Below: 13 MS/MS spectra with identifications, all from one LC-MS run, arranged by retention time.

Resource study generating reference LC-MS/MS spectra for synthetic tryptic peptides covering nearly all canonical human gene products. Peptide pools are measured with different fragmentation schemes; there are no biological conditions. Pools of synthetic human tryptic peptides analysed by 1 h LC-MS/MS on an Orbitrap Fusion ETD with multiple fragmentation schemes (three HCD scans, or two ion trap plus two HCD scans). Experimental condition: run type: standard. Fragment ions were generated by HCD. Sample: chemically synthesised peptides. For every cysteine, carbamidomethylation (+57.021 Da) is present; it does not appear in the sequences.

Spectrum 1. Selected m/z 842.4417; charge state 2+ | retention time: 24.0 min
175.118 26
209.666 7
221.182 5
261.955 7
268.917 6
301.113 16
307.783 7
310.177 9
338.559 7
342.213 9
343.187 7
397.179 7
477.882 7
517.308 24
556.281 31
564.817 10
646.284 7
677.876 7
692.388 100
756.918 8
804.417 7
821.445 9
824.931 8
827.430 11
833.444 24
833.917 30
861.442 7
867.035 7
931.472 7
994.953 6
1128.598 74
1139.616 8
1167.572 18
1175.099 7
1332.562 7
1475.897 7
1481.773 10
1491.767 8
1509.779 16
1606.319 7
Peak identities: 175.118 -> y1 +R, 517.308 -> y5, 804.417 -> y8 +SAE, 861.442 -> y9 +G, 1128.598 -> y12 +PVA, 692.388 -> y14 2+ +VR, 756.918 -> y15 2+ +E, 301.113 -> b3 +GNE, 556.281 -> b5 +VR, 1167.572 -> b12, 1509.779 -> b16, 342.213 -> y3-NH3, 1491.767 -> b16-H2O, 1481.773 -> a16, 833.444 -> precursor-H2O 2+, 833.917 -> precursor-NH3 2+
Best match: GNEVRPVAGSAESAALR
ID confidence: 90%

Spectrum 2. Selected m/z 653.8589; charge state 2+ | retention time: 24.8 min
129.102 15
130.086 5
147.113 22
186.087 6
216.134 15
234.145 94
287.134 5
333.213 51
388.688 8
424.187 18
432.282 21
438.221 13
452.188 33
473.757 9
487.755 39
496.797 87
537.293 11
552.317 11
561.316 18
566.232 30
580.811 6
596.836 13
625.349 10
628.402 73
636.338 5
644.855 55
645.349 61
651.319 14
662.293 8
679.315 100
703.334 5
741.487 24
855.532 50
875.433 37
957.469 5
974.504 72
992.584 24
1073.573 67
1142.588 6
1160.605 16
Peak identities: 147.113 -> y1 +K, 234.145 -> y2 +S, 333.213 -> y3 +V, 432.282 -> y4 +V, 628.402 -> y6 +PV, 741.487 -> y7 +I, 855.532 -> y8 +N, 992.584 -> y9 +H, 496.797 -> y9 2+, 561.316 -> y10 2+ +E, 596.836 -> y11 2+ +A, 625.349 -> y12 2+ +G, 186.087 -> b3 +GGA, 452.188 -> b5 +EH, 566.232 -> b6 +N, 679.315 -> b7 +I, 388.688 -> b8 2+ +P, 875.433 -> b9 +V, 438.221 -> b9 2+, 974.504 -> b10 +V, 487.755 -> b10 2+, 1073.573 -> b11 +V, 537.293 -> b11 2+, 1160.605 -> b12 +S, 580.811 -> b12 2+, 129.102 -> y1-H2O, 130.086 -> y1-NH3, 216.134 -> y2-H2O, 552.317 -> y10-H2O 2+, 662.293 -> b7-NH3, 957.469 -> b10-NH3, 1142.588 -> b12-H2O, 651.319 -> a7, 644.855 -> precursor-H2O 2+, 645.349 -> precursor-NH3 2+
Best match: GGAEHNIPVVVSK
ID confidence: 99%

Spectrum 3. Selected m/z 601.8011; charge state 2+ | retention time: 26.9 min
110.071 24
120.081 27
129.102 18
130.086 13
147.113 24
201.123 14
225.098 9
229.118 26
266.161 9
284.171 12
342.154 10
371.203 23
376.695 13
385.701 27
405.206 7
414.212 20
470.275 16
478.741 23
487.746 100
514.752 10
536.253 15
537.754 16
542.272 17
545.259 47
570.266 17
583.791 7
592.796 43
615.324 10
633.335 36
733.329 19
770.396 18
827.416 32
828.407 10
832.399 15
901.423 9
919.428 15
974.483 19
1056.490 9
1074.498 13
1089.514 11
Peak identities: 147.113 -> y1 +K, 284.171 -> y2 +H, 371.203 -> y3 +S, 470.275 -> y4 +V, 633.335 -> y5 +Y, 770.396 -> y6 +H, 385.701 -> y6 2+, 827.416 -> y7 +G, 414.212 -> y7 2+, 974.483 -> y8 +F, 487.746 -> y8 2+, 1089.514 -> y9 +D, 545.259 -> y9 2+, 229.118 -> b2 +LD, 570.266 -> b5 +FGH, 733.329 -> b6 +Y, 832.399 -> b7 +V, 919.428 -> b8 +S, 1056.490 -> b9 +H, 129.102 -> y1-H2O, 130.086 -> y1-NH3, 266.161 -> y2-H2O, 615.324 -> y5-H2O, 376.695 -> y6-H2O 2+, 405.206 -> y7-H2O 2+, 478.741 -> y8-H2O 2+, 536.253 -> y9-H2O 2+, 901.423 -> b8-H2O, 201.123 -> a2, 542.272 -> a5, 592.796 -> precursor-H2O 2+, 225.098 -> SH internal, 342.154 -> FGH internal, 110.071 -> immonium H, 120.081 -> immonium F
Best match: LDFGHYVSHK
ID confidence: 99%

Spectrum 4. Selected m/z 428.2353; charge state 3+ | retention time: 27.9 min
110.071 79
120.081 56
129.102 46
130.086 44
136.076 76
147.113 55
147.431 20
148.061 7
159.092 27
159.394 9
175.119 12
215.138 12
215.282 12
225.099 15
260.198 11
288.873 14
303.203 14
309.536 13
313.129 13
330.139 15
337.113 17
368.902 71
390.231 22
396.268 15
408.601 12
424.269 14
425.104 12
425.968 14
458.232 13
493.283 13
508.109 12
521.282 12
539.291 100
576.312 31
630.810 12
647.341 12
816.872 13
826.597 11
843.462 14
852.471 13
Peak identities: 147.113 -> y1 +K, 303.203 -> y3 +GV, 390.231 -> y4 +S, 576.312 -> y5 +W, 647.341 -> y6 +A, 424.269 -> b4, 539.291 -> b5 +D, 129.102 -> y1-H2O, 130.086 -> y1-NH3, 175.119 -> b3-H2O 2+, 521.282 -> b5-H2O, 396.268 -> a4, 159.092 -> immonium W
Best match: RPLGDPAWSGVK
ID confidence: 99%

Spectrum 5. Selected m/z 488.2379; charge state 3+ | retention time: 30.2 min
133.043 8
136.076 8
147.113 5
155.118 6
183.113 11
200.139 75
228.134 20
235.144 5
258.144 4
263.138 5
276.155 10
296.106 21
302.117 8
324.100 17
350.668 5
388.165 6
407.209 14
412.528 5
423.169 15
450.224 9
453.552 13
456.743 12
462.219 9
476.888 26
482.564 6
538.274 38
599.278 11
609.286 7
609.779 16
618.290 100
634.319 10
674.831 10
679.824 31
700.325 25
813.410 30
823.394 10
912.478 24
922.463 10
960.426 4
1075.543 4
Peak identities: 147.113 -> y1 +K, 276.155 -> y2 +E, 462.219 -> y4 +GE, 599.278 -> y5 +H, 700.325 -> y6 +T, 350.668 -> y6 2+, 813.410 -> y7 +I, 407.209 -> y7 2+, 912.478 -> y8 +V, 456.743 -> y8 2+, 1075.543 -> y9 +Y, 538.274 -> y9 2+, 618.290 -> y10 2+ +C, 412.528 -> y10 3+, 674.831 -> y11 2+ +L, 450.224 -> y11 3+, 228.134 -> b2 +NL, 388.165 -> b3 +C, 258.144 -> y2-H2O, 609.286 -> y10-H2O 2+, 609.779 -> y10-NH3 2+, 200.139 -> a2, 482.564 -> precursor-NH3 3+, 235.144 -> YV-CO internal, 263.138 -> YV internal, 296.106 -> CY-CO internal, 324.100 -> CY internal, 423.169 -> CYV internal, 133.043 -> immonium C(cam), 136.076 -> immonium Y
Best match: NLCYVITHGEEK
ID confidence: 99%

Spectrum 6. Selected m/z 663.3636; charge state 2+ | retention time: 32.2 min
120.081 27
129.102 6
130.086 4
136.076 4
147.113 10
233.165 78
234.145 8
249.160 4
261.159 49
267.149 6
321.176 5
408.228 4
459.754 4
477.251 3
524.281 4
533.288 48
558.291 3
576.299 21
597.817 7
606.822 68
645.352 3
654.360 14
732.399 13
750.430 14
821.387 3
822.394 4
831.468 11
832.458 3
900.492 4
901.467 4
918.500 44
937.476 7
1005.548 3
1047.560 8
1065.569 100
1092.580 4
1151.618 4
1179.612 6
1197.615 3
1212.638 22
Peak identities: 147.113 -> y1 +K, 234.145 -> y2 +S, 321.176 -> y3 +S, 576.299 -> y6 +PGT, 732.399 -> y7 +R, 831.468 -> y8 +V, 918.500 -> y9 +S, 459.754 -> y9 2+, 1065.569 -> y10 +F, 533.288 -> y10 2+, 1212.638 -> y11 +F, 606.822 -> y11 2+, 261.159 -> b2 +IF, 408.228 -> b3 +F, 750.430 -> b6 +SVR, 1005.548 -> b9 +PGT, 1092.580 -> b10 +S, 1179.612 -> b11 +S, 129.102 -> y1-H2O, 130.086 -> y1-NH3, 558.291 -> y6-H2O, 900.492 -> y9-H2O, 901.467 -> y9-NH3, 1047.560 -> y10-H2O, 524.281 -> y10-H2O 2+, 597.817 -> y11-H2O 2+, 477.251 -> b4-H2O, 233.165 -> a2, 1151.618 -> a11, 654.360 -> precursor-H2O 2+, 120.081 -> immonium F
Best match: IFFSVRPGTSSK
ID confidence: 99%

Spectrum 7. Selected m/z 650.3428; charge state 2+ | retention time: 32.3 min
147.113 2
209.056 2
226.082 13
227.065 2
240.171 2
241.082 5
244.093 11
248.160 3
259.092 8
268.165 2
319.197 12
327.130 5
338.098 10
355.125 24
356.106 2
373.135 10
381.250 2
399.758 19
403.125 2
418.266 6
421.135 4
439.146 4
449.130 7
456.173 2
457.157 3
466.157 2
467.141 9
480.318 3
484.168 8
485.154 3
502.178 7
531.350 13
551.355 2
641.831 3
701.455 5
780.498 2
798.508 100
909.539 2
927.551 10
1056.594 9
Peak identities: 147.113 -> y1 +K, 248.160 -> y2 +T, 319.197 -> y3 +A, 418.266 -> y4 +V, 531.350 -> y5 +L, 701.455 -> y7 +GI, 798.508 -> y8 +P, 399.758 -> y8 2+, 927.551 -> y9 +E, 1056.594 -> y10 +E, 244.093 -> b2 +EN, 373.135 -> b3 +E, 502.178 -> b4 +E, 780.498 -> y8-H2O, 909.539 -> y9-H2O, 226.082 -> b2-H2O, 227.065 -> b2-NH3, 355.125 -> b3-H2O, 356.106 -> b3-NH3, 484.168 -> b4-H2O, 485.154 -> b4-NH3, 641.831 -> precursor-NH3 2+, 241.082 -> EE-H2O internal, 259.092 -> EE internal, 268.165 -> PGI internal, 381.250 -> PGIL internal, 480.318 -> PGILV internal, 551.355 -> PGILVA internal
Best match: ENEEPGILVATK
ID confidence: 99%

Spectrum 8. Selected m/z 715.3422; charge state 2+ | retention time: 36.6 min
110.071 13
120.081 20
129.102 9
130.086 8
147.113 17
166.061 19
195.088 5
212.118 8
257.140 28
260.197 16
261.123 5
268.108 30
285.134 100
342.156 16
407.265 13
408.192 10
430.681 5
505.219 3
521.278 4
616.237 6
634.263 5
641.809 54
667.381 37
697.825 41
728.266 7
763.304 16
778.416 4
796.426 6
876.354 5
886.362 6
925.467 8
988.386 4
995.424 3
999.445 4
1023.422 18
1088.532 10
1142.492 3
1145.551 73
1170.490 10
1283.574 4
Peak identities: 147.113 -> y1 +K, 260.197 -> y2 +L, 407.265 -> y3 +F, 667.381 -> y5 +PY, 796.426 -> y6 +E, 925.467 -> y7 +E, 1088.532 -> y8 +Y, 1145.551 -> y9 +G, 641.809 -> y10 2+ +H, 285.134 -> b2 +FH, 342.156 -> b3 +G, 505.219 -> b4 +Y, 634.263 -> b5 +E, 763.304 -> b6 +E, 430.681 -> b7 2+ +P, 1023.422 -> b8 +Y, 1170.490 -> b9 +F, 1283.574 -> b10 +L, 129.102 -> y1-H2O, 130.086 -> y1-NH3, 778.416 -> y6-H2O, 257.140 -> a2, 995.424 -> a8, 1142.492 -> a9, 195.088 -> HG internal, 261.123 -> PY internal, 408.192 -> PYF internal, 521.278 -> PYFL internal, 110.071 -> immonium H, 120.081 -> immonium F
Best match: FHGYEEPYFLK
ID confidence: 99%

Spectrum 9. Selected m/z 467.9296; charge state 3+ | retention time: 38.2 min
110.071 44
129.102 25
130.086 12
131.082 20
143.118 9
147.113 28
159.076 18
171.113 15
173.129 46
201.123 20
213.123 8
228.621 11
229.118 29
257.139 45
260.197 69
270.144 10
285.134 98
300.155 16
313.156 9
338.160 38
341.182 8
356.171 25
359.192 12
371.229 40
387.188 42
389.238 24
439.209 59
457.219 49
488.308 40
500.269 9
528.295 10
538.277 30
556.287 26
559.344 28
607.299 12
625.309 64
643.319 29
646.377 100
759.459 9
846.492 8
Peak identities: 147.113 -> y1 +K, 260.197 -> y2 +L, 389.238 -> y3 +E, 488.308 -> y4 +V, 559.344 -> y5 +A, 646.377 -> y6 +S, 759.459 -> y7 +I, 846.492 -> y8 +S, 285.134 -> b2 +HF, 356.171 -> b3 +A, 457.219 -> b4 +T, 556.287 -> b5 +V, 643.319 -> b6 +S, 129.102 -> y1-H2O, 130.086 -> y1-NH3, 371.229 -> y3-H2O, 338.160 -> b3-H2O, 439.209 -> b4-H2O, 538.277 -> b5-H2O, 625.309 -> b6-H2O, 313.156 -> b6-H2O 2+, 257.139 -> a2, 528.295 -> a5, 131.082 -> SA-CO internal, 143.118 -> AV-CO internal, 159.076 -> SA internal, 171.113 -> AV internal, 173.129 -> TV-CO internal, 201.123 -> TV internal, 229.118 -> VE internal, 300.155 -> AVE internal, 359.192 -> ATVS internal, 387.188 -> SAVE internal, 110.071 -> immonium H
Best match: HFATVSISAVELK
ID confidence: 99%

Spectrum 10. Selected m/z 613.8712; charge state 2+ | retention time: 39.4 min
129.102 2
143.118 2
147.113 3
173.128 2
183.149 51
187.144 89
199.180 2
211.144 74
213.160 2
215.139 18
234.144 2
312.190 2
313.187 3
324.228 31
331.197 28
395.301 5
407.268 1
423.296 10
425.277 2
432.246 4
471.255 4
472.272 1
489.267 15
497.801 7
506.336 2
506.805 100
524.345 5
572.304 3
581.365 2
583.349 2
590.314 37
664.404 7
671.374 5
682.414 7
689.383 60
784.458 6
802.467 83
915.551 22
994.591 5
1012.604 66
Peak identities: 147.113 -> y1 +K, 234.144 -> y2 +S, 331.197 -> y3 +P, 432.246 -> y4 +T, 489.267 -> y5 +G, 590.314 -> y6 +T, 689.383 -> y7 +V, 802.467 -> y8 +I, 915.551 -> y9 +L, 1012.604 -> y10 +P, 506.805 -> y10 2+, 215.139 -> b2 +TI, 312.190 -> b3 +P, 425.277 -> b4 +L, 129.102 -> y1-H2O, 313.187 -> y3-H2O, 471.255 -> y5-H2O, 572.304 -> y6-H2O, 671.374 -> y7-H2O, 784.458 -> y8-H2O, 994.591 -> y10-H2O, 497.801 -> y10-H2O 2+, 407.268 -> b4-H2O, 187.144 -> a2, 183.149 -> IP-CO internal, 211.144 -> IP internal, 213.160 -> IV internal, 324.228 -> IPL internal, 423.296 -> PLIV internal, 524.345 -> PLIVT internal, 581.365 -> PLIVTG internal
Best match: TIPLIVTGTPSK
ID confidence: 99%

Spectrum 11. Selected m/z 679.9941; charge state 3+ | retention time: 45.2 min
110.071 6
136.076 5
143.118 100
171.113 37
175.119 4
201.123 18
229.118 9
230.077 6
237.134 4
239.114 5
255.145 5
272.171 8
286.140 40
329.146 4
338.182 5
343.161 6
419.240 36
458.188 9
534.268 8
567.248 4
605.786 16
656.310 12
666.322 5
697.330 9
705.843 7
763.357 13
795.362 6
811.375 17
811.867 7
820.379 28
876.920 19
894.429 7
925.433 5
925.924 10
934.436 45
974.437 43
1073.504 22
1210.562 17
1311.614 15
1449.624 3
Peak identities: 175.119 -> y1 +R, 272.171 -> y2 +P, 419.240 -> y3 +F, 534.268 -> y4 +D, 697.330 -> y5 +Y, 811.375 -> y6 +N, 974.437 -> y7 +Y, 1073.504 -> y8 +V, 1210.562 -> y9 +H, 605.786 -> y9 2+, 1311.614 -> y10 +T, 656.310 -> y10 2+, 705.843 -> y11 2+ +V, 763.357 -> y12 2+ +D, 820.379 -> y13 2+ +N, 876.920 -> y14 2+ +L, 934.436 -> y15 2+ +D, 171.113 -> b2 +GL, 286.140 -> b3 +D, 255.145 -> y2-NH3, 811.867 -> y13-NH3 2+, 925.433 -> y15-H2O 2+, 925.924 -> y15-NH3 2+, 143.118 -> a2, 201.123 -> VT internal, 229.118 -> LD internal, 230.077 -> ND internal, 237.134 -> HV internal, 239.114 -> TH internal, 329.146 -> NDV internal, 338.182 -> VTH internal, 343.161 -> DLN internal, 458.188 -> DLND internal, 110.071 -> immonium H, 136.076 -> immonium Y
Best match: GLDLNDVTHVYNYDFPR
ID confidence: 99%

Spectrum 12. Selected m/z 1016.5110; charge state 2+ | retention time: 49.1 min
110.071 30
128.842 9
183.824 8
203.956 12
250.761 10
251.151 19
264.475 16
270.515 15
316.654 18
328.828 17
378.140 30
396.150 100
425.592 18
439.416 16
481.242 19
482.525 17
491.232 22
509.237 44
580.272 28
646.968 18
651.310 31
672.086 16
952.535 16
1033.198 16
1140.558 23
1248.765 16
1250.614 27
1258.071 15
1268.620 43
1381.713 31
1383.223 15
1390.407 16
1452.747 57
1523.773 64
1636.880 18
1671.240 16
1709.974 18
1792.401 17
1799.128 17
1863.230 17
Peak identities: 1140.558 -> y9, 1268.620 -> y10 +Q, 1381.713 -> y11 +L, 1452.747 -> y12 +A, 1523.773 -> y13 +A, 1636.880 -> y14 +L, 396.150 -> b3 +EEH, 509.237 -> b4 +L, 580.272 -> b5 +A, 651.310 -> b6 +A, 1250.614 -> y10-H2O, 378.140 -> b3-H2O, 491.232 -> b4-H2O, 481.242 -> a4, 251.151 -> HL internal, 110.071 -> immonium H
Best match: EEHLAALQFEEIATQFR
ID confidence: 90%

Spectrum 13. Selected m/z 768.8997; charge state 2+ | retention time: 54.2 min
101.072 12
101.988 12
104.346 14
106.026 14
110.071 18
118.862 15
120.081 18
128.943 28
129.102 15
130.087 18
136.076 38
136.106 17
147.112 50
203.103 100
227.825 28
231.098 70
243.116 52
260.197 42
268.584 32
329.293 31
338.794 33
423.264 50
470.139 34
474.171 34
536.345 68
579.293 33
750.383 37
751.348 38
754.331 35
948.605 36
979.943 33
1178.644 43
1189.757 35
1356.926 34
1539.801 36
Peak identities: 147.112 -> y1 +K, 260.197 -> y2 +L, 423.264 -> y3 +Y, 536.345 -> y4 +I, 948.605 -> y7 +WLI, 1178.644 -> y9 +DD, 231.098 -> b2 +TE, 129.102 -> y1-H2O, 130.087 -> y1-NH3, 203.103 -> a2, 101.072 -> immonium Q, 136.076 -> immonium Y
Best match: TEQDDWLIIYLK
ID confidence: 99%